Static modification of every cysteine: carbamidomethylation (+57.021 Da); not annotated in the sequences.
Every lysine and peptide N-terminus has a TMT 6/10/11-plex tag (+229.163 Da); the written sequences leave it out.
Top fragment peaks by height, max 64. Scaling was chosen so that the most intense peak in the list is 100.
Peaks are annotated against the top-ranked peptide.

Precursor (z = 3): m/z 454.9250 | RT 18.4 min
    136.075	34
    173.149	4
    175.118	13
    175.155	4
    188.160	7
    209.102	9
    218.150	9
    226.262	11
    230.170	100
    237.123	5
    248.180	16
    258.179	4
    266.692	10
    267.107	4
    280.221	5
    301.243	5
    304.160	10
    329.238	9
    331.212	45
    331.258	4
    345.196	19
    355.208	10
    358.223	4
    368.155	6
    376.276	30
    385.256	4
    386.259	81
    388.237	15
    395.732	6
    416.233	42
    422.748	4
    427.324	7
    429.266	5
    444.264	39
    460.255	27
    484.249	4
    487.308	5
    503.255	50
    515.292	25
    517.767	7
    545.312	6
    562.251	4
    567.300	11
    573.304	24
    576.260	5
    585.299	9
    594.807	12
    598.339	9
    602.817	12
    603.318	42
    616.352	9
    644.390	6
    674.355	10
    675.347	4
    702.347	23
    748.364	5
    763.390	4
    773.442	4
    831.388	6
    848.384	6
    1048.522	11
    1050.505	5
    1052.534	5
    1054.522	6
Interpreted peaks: 230.170 (tag ion), 258.179 (y2-NH3++), 266.692 (y2++), 301.243 (a1), 329.238 (b1), 331.212 (y3++), 376.276 (y1), 395.732 (y4++), 444.264 (b2), 460.255 (y5++), 517.767 (y6++), 545.312 (a3), 573.304 (b3), 644.390 (y3-NH3), 674.355 (a4), 702.347 (b4), 773.442 (y4-NH3), 831.388 (b5)
Putative peptide: VDEEERK, 99%
Modified residues: only the fixed ones
Theoretical neutral mass: 1361.7556 Da
Error: -1.8 ppm
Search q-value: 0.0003
Protein match: Poly(A)-specific ribonuclease PARN (PARN, O95453)
Observed mass: 1361.753 Da

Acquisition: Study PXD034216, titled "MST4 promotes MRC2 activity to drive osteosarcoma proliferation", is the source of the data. Material from Homo sapiens was analysed. Sample conditions: strain: SaOS-2; material: osteosarcoma cells; tmt mix: MST4 overexpression and empty vector control, three replicates each. Peptides were produced with trypsin as the protease. Spectra from Orbitrap Fusion, fragmentation method HCD.